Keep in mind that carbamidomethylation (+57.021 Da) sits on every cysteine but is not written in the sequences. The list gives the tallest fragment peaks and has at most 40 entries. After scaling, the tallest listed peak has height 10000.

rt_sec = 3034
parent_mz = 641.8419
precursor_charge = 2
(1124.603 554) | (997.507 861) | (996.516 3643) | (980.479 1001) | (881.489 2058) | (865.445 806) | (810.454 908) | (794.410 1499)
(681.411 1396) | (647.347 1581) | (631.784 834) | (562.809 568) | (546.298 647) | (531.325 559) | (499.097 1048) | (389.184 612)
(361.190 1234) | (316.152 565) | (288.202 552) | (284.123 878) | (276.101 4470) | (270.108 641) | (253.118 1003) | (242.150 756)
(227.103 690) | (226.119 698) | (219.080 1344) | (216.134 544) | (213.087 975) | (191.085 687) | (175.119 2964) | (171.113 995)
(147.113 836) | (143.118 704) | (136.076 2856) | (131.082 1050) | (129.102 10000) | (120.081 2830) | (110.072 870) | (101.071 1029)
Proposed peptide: SAKDAEFVFIR
Certainty: near certain
Mods: none
Precursor error: -1.9 ppm
Bonds covered: 7 of 10
Neutral mass: 1281.669 Da
Peaks accounted for:
| m/z | ion |
|---|---|
| 120.081 | Imm-F |
| 131.082 | a2 |
| 175.119 | y1 |
| 288.202 | y2 |
| 562.809 | y9(2+) |
| 681.411 | y5 |
| 810.454 | y6 |
| 881.489 | y7 |
| 996.516 | y8 |
| 1124.603 | y9 |

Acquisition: Cleaved with trypsin. Acquisition details: instrument Q Exactive, fragmentation HCD.